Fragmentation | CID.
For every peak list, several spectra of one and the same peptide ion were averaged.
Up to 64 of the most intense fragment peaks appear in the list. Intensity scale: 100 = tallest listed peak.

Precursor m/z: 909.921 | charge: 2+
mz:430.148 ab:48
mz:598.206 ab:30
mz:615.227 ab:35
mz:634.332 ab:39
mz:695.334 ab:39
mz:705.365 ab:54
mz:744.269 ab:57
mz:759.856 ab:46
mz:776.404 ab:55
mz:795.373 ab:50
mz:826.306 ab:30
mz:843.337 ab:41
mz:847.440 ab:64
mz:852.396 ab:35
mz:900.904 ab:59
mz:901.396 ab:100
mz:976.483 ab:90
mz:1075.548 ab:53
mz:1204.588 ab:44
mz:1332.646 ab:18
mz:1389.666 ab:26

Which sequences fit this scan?
DNAEGQEVEAAAEETKK - confident, 99%

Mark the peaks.
634.332 is y(5)+ | 705.365 is y(6)+ | 776.404 is y(7)+ | 847.440 is y(8)+ | 976.483 is y(9)+ | 1075.548 is y(10)+ | 1204.588 is y(11)+ | 1332.646 is y(12)+ | 1389.666 is y(13)+ | 695.334 is y(13)++ | 759.856 is y(14)++ | 795.373 is y(15)++ | 852.396 is y(16)++ | 430.148 is b(4)+ | 615.227 is b(6)+ | 744.269 is b(7)+ | 843.337 is b(8)+ | 598.206 is b(6)-NH3+ | 826.306 is b(8)-NH3+ | 900.904 is precursor-H2O++ | 901.396 is precursor-NH3++